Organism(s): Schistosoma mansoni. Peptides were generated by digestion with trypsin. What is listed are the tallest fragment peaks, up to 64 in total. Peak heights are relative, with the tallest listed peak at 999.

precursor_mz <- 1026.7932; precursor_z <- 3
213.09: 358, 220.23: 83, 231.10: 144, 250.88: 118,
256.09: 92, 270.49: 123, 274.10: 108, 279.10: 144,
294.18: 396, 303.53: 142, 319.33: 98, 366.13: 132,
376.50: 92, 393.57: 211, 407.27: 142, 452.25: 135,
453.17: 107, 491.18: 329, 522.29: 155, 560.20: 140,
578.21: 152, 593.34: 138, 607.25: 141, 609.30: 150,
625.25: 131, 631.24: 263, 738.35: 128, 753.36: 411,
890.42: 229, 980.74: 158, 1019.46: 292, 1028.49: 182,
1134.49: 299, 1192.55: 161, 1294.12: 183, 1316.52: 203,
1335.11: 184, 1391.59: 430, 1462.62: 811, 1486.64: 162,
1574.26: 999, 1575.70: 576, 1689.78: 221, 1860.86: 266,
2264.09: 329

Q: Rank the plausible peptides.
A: {"ETYDSAVEEGHTAILAEQDEHC[+57.0215]ADLFK": "almost certain"}

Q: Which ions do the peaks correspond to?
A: b2-H2O at 213.09, b2 at 231.10, int. DSA-H2O at 256.09, int. DSA at 274.10, int. YD at 279.10, y2 at 294.18, int. YDS at 366.13, y3 at 407.27, int. EEGH at 453.17, b4-H2O at 491.18, y4 at 522.29, b5-H2O at 578.21, y5 at 593.34, y6 at 753.36, y7 at 890.42, y8 at 1019.46, y9 at 1134.49, y11 at 1391.59, y12 at 1462.62, y13 at 1575.70, y16 at 1860.86